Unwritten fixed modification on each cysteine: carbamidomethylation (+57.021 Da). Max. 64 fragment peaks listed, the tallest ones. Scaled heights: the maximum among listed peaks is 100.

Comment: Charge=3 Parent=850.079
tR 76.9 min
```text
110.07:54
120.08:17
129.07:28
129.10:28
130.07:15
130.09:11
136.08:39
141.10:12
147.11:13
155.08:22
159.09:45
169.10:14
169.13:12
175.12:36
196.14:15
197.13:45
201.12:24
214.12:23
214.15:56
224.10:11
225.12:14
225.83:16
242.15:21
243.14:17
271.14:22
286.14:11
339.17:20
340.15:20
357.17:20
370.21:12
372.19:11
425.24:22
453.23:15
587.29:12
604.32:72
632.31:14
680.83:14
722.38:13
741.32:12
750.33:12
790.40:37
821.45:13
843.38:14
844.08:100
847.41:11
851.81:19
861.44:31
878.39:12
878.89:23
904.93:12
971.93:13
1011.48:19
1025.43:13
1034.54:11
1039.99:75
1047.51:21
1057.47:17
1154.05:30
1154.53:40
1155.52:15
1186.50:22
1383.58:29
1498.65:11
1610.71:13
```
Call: QIDIGGGVVVNITQEDYDSNHFK
Confidence: strong
Other possibilities: -
Mods: none
Elemental formula: C111H170N30O39
Monoisotopic mass: 2547.2241 Da
Cleavages seen: 10 of 22
Taxon: Homo sapiens
Annotation: y1 147.11 | y5 632.31 | y8 1025.43 | y11 1383.58 | y13 1610.71 | y15²⁺ 904.93 | y18²⁺ 1011.48 | y19²⁺ 1039.99 | y21²⁺ 1154.05 | b2 242.15 | b3 357.17 | y1-H2O 129.10 | y1-NH3 130.09 | b2-NH3 225.12 | b3-H2O 339.17 | b3-NH3 340.15 | b4-NH3 453.23 | b8-H2O 722.38 | b9-H2O 821.45 | a2 214.15 | parent-H2O³⁺ 844.08 | VN internal 214.12 | GGGV internal 271.14 | DIG internal 286.14 | imm(H) 110.07 | imm(F) 120.08 | imm(Y) 136.08

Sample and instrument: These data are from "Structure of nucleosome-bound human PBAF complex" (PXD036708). The specimen is from Homo sapiens. The peptides result from digestion with trypsin. Spectra were acquired by HCD fragmentation; the instrument was Q Exactive.